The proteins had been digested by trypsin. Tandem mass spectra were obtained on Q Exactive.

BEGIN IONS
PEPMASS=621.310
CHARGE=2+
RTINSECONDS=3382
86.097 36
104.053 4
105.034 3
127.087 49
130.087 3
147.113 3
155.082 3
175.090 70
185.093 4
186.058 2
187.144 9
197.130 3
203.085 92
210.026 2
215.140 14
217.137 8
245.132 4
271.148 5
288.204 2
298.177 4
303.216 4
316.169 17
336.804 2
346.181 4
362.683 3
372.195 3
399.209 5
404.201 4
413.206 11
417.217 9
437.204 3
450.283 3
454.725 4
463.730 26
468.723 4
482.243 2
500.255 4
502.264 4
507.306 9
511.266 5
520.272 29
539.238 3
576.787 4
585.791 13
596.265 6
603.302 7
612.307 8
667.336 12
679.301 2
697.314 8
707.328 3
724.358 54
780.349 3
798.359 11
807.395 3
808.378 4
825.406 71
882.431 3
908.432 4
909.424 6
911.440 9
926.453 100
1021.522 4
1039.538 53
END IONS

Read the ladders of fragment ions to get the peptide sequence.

With a charge of 2+, the precursor at m/z 621.310 amounts to 1240.605 Da as a neutral molecule.

For the y series, read from the C-terminus and start from water plus a proton (19.018):
y1 147.113: +128.095 = K
y2 303.216: +156.103 = R
y3 450.283: +147.067 = F
y4 507.306: +57.023 = G
y5 667.336: +160.030 = C(+57.02)
y6 724.358: +57.022 = G
y7 825.406: +101.048 = T
y8 926.453: +101.047 = T
y9 1039.538: +113.085 = L/I
The whole peptide (MH+) lies 202.07 above the last y ion, matching possibly A + M, or D + S

The b ladder begins at 1.007 (a proton) and is read from the N-terminus:
b2 203.085: +202.078 = possibly A + M, or D + S, or T + T
b3 316.169: +113.084 = L/I
b4 417.217: +101.048 = T

Result: [202.078]LTTGC(cam)GFRK, incomplete where a mass is shown. L = Leu or Ile.

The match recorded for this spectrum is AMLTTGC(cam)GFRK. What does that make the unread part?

202.078 = AM (calculated 202.078)
The whole peptide comes to 1240.606 Da, against 1240.605 measured.

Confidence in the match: 0.99
Assignments:
- immonium L/I, 86.097
- immonium M, 104.053
- y1-NH3, 130.087
- y1, 147.113
- a2, 175.090
- internal LT-CO, 187.144
- internal LT-H2O, 197.130
- b2, 203.085
- internal LT, 215.140
- internal ML-CO, 217.137
- internal ML, 245.132
- y2, 303.216
- b3, 316.169
- internal MLT, 346.181
- y6(2+), 362.683
- b4-H2O, 399.209
- y7-H2O(2+), 404.201
- y7(2+), 413.206
- b4, 417.217
- y3, 450.283
- y8-H2O(2+), 454.725
- y8(2+), 463.730
- b5-H2O, 500.255
- y4, 507.306
- y9-H2O(2+), 511.266
- y9(2+), 520.272
- y10-H2O(2+), 576.787
- y10(2+), 585.791
- precursor-H2O(2+), 612.307
- y5, 667.336
- y6-NH3, 707.328
- y6, 724.358
- y7-H2O, 807.395
- y7-NH3, 808.378
- y7, 825.406
- y8-NH3, 909.424
- y8, 926.453
- y9-H2O, 1021.522
- y9, 1039.538